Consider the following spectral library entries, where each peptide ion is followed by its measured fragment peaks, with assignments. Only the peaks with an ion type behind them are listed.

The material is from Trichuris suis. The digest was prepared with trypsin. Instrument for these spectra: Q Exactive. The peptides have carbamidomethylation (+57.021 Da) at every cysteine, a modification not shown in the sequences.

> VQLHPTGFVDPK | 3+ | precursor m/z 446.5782
101.108	6	imm(K)
110.072	34	imm(H)
120.081	29	imm(F)
129.102	29	y1-H2O+
130.086	15	y1-NH3+
147.113	34	y1+
211.109	7	b2-NH3+
226.155	22	y2-H2O+
228.135	7	b2+
244.166	100	y2+
379.212	9	internal-QLH
403.199	6	internal-PTGF
450.281	4	a4+
478.277	7	b4+
617.293	29	internal-PTGFVD
733.400	5	b7+
860.449	13	y8+
880.465	11	b8+
Chance of being right: 99%

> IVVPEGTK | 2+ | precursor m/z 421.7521
70.066	14	imm(P)
72.081	32	imm(V)
84.045	2	imm(E-H2O)
84.081	8	imm(K-NH3)
86.097	100	imm(L/I)
129.102	10	y1-H2O+
130.087	3	y1-NH3+
147.113	7	y1+
169.133	4	internal-VP-CO
185.165	70	a2+
197.128	2	internal-VP
199.107	2	internal-PE-CO
213.160	45	b2+
227.102	5	internal-PE
248.160	3	y2+
266.141	4	y5++
284.125	4	internal-PEG
305.182	20	y3+
326.168	1	internal-VPE
385.171	7	internal-PEGT
416.215	2	y4-H2O+
434.224	7	y4+
513.265	7	y5-H2O+
531.277	54	y5+
612.336	4	y6-H2O+
630.344	24	y6+
729.409	3	y7+
Chance of being right: 99%

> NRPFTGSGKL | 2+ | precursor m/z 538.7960
84.081	100	imm(K-NH3)
86.097	41	imm(L/I)
101.108	5	imm(K)
120.081	12	imm(F)
132.102	4	y1+
254.125	18	b2-NH3+
260.196	8	y2+
271.151	19	b2+
515.274	6	b4+
529.791	6	precursor-H2O++
530.283	10	precursor-NH3++
616.323	5	b5+
673.344	11	b6+
732.379	10	a7+
742.367	6	b7-H2O+
760.374	18	b7+
789.400	17	y8-NH3+
806.454	5	y8+
817.396	41	b8+
945.497	4	b9+
Chance of being right: 99%

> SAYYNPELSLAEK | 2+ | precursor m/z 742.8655
129.102	28	y1-H2O+
130.087	8	y1-NH3+
131.081	5	a2+
136.076	100	imm(Y)
147.113	12	y1+
159.077	7	b2+
258.145	9	y2-H2O+
276.155	4	y2+
322.140	18	b3+
322.187	4	y6-NH3++
340.188	7	internal-PEL
347.191	6	y3+
443.748	4	y8++
460.278	6	y4+
547.310	8	y5+
660.395	7	y6+
886.489	39	y8+
1000.531	13	y9+
1163.597	7	y10+
Chance of being right: 99%